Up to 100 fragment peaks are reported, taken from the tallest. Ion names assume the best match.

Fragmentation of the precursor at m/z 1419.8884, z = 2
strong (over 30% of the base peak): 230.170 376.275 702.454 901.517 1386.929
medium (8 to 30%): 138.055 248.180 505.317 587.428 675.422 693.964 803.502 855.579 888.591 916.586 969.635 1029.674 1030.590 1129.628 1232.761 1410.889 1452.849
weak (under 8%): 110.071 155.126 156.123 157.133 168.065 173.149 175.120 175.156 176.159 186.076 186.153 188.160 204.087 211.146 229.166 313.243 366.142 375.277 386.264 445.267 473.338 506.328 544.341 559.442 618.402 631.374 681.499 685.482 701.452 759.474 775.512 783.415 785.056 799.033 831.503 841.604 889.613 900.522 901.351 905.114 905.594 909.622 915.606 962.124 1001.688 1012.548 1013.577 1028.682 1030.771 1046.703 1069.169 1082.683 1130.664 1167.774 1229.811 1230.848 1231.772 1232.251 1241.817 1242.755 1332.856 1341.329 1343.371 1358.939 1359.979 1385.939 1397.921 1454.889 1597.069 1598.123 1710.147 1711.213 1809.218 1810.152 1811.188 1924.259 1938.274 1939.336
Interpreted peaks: 211.146 is internal-PL, 230.170 is intact tag, 376.275 is y1, 505.317 is y2, 587.428 is b1, 618.402 is y3, 675.422 is y4, 685.482 is internal-TIIK[+229.1629], 702.454 is b2, 775.512 is a3, 799.033 is b8²⁺, 803.502 is b3, 855.579 is b9²⁺, 888.591 is a4, 901.517 is y6, 905.114 is b10²⁺, 916.586 is b4, 969.635 is b11²⁺, 1012.548 is y7-H2O, 1029.674 is b5, 1069.169 is y15²⁺, 1082.683 is b13²⁺, 1129.628 is y8, 1232.251 is b16²⁺, 1232.761 is b16²⁺ M+1, 1358.939 is a6, 1386.929 is b6, 1410.889 is prec-H2O²⁺, 1452.849 is y11, 1597.069 is b8, 1710.147 is b9, 1809.218 is b10, 1938.274 is b11
Peptide call: [+229.1629]-K[+229.1629]DTIIK[+229.1629]PLLVEPEGLEK[+229.1629]
Reliability: very high, 99%
Calculated mass: 2837.7653 Da; Precursor mass error: -1.1 ppm; Intensity explained: 67%; Species: Bos taurus; Order not fixed by the main ion series: P7-L8, P12-E13

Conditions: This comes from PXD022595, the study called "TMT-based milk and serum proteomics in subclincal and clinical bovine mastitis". The sample material stems from Bos taurus. Digestion of the proteins employed trypsin. The instrument in this experiment was Q Exactive.